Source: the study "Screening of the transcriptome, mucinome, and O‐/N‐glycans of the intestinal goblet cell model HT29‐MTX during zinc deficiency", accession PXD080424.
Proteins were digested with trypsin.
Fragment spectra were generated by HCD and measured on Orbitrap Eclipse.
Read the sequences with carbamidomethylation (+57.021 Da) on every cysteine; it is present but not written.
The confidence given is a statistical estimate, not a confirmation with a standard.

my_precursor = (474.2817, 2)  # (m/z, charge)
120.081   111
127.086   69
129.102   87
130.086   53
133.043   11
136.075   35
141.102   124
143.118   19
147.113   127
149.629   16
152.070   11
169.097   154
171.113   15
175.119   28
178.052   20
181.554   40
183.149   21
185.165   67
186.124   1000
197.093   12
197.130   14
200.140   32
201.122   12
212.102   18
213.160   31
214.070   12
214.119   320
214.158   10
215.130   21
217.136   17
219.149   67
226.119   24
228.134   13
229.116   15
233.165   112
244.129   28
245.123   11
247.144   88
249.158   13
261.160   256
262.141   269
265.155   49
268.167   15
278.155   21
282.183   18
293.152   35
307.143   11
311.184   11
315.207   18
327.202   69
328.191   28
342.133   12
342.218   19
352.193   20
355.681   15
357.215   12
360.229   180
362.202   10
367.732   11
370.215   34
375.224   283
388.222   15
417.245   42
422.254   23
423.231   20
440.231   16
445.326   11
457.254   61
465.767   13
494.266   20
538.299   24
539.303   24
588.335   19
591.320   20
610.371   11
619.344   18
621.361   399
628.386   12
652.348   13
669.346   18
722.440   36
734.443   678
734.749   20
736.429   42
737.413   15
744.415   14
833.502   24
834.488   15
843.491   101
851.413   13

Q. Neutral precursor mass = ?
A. 946.549 Da, from (m/z − 1.00728) × 2.

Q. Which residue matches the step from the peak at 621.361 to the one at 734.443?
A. Observed 113.082, residue mass 113.084, matched to leucine or isoleucine (L/I).

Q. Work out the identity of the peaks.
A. immonium F at 120.081, y1-H2O at 129.102, y1-NH3 at 130.086, y1 at 147.113, int(VI-CO) at 185.165, a2 at 186.124, b2-NH3 at 197.093, int(ID-CO) at 201.122, int(VI) at 213.160, b2 at 214.119, int(FV-CO) at 219.149, int(ID) at 229.116, int(IF-CO) at 233.165, y2-H2O at 244.129, int(FV) at 247.144, int(IF) at 261.160, y2 at 262.141, y5²⁺ at 311.184, b3 at 327.202, y3-H2O at 357.215, int(VIF) at 360.229, y3 at 375.224, precursor-NH3²⁺ at 465.767, y5 at 621.361, y6 at 734.443

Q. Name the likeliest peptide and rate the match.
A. NVIFVIDK
Confidence: 99%

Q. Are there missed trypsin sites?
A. No missed cleavages.

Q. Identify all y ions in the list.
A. y1, y2, y3, y5 and y6.

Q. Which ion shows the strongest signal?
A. It is a2 at m/z 186.124: the first 2 residues (NV), charge 1+, minus CO.

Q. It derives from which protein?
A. Inter-alpha-trypsin inhibitor heavy chain H4 (ITIH4, Q3T052, Bos taurus), residues 275 to 282.